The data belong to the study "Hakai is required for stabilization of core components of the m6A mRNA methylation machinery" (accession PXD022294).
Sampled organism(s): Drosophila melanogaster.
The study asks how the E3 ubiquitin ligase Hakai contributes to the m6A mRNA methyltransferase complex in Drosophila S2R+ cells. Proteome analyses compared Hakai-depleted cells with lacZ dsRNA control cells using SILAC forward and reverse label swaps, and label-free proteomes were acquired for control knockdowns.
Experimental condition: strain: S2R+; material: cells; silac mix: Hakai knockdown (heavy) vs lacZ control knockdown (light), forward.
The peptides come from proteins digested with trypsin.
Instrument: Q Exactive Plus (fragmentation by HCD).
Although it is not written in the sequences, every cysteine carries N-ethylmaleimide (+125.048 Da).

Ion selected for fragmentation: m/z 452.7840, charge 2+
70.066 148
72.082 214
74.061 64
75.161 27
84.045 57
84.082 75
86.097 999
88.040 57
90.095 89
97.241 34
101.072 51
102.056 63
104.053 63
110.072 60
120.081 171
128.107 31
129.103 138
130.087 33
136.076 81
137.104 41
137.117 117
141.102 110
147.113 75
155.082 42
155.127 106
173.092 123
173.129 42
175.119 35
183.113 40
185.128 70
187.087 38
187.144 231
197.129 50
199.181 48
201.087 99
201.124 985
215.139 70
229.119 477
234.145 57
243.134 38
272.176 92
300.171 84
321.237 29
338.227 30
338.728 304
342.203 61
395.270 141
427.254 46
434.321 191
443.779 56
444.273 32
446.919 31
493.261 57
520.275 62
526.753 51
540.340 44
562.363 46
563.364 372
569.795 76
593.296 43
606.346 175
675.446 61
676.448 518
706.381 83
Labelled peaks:
155.127: y1
321.237: y2
434.321: y3
563.364: y4
676.448: y5
338.728: y5++
395.270: y6++
229.119: b2
342.203: b3
137.117: y1-H2O
88.040: a1
201.124: a2
443.779: precursor-H2O++
444.273: precursor-NH3++
215.139: int(LE-CO)
243.134: int(LE)
84.045: imm E-H2O
86.097: imm L/I
102.056: imm E
Possible sequences: {"DLLELR(+10.01)K(+8.01)": 0.99}
Modified residues: a heavy SILAC label on R6 and a heavy SILAC label on K7; Explained intensity: 58%; Backbone bonds with an ion: 6 of 6; Neutral mass: 903.553 Da; Order taken from the database: none